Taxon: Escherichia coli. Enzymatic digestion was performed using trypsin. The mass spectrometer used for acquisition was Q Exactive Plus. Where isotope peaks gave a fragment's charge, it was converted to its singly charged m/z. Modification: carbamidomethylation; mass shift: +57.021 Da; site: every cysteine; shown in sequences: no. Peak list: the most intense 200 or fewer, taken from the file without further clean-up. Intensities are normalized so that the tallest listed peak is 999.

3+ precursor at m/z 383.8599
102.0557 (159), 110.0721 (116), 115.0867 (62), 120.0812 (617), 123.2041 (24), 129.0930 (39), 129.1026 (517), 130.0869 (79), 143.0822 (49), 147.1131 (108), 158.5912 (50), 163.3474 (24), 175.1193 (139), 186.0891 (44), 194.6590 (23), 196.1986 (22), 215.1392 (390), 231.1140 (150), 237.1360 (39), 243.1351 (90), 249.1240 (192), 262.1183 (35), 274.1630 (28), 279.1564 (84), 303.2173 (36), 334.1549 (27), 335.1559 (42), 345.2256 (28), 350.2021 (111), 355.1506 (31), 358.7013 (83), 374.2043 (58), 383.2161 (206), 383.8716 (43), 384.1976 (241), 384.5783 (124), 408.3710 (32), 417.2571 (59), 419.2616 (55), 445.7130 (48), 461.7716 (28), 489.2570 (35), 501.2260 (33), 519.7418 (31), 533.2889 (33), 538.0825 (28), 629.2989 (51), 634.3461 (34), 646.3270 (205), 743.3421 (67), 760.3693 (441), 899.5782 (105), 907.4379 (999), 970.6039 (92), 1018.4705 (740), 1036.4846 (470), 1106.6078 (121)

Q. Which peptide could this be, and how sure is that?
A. LEFNNDNRK
Probability correct: 0.99

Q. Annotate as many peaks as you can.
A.
E immonium	102.0557
F immonium	120.0812
y1-H2O	129.1026
y1-NH3	130.0869
y1	147.1131
a2	215.1392
b2	243.1351
FN internal	262.1183
y2	303.2173
y3	417.2571
y7-NH3 2+	445.7130
y5-NH3	629.2989
y5	646.3270
y6-NH3	743.3421
y6	760.3693
y7	907.4379
y8-H2O	1018.4705
y8	1036.4846

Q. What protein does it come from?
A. Pyruvate kinase I (pykF, P0AD62), residues 343 to 351.

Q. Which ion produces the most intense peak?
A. What appears at m/z 907.4379 is y7, namely the last 7 residues (FNNDNRK), charge 1+.

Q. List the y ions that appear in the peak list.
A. y1, y2, y3, y5, y6, y7 and y8.

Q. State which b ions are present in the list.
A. b2.